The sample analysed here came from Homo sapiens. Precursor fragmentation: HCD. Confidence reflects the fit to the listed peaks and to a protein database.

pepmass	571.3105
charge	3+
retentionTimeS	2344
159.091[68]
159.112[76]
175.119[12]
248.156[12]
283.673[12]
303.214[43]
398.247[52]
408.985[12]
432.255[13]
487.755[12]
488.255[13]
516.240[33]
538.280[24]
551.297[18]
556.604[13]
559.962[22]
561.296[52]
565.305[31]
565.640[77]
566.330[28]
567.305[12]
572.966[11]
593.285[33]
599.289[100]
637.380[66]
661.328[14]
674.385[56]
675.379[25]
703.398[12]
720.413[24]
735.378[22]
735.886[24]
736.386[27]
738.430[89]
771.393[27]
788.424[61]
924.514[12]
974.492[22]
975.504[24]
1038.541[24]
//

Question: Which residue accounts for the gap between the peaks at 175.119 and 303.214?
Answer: Observed 128.095, residue mass 128.095, matched to lysine (K).

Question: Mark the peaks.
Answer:
175.119  y1
303.214  y2
432.255  y3
561.296  y4
674.385  y5
788.424  y6
974.492  y7
487.755  y7++
538.280  y8++
398.247  b3
248.156  b4++
566.330  b5
283.673  b5++
637.380  b6
738.430  b7
924.514  b8
1038.541  b9
771.393  y6-NH3
720.413  b7-H2O
567.305  b10-H2O++
565.305  p-H2O+++
565.640  p-NH3+++
159.091  immonium W
488.255  y7++ iso1
975.504  y7 iso1

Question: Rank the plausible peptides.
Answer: RLQPAATWNLEEKR [99%]

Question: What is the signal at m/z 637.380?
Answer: m/z 637.380 represents b6, namely the first 6 residues (RLQPAA), charge 1+.

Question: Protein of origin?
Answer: F-BAR domain only protein 1 (FCHO1, O14526), residues 802 to 815.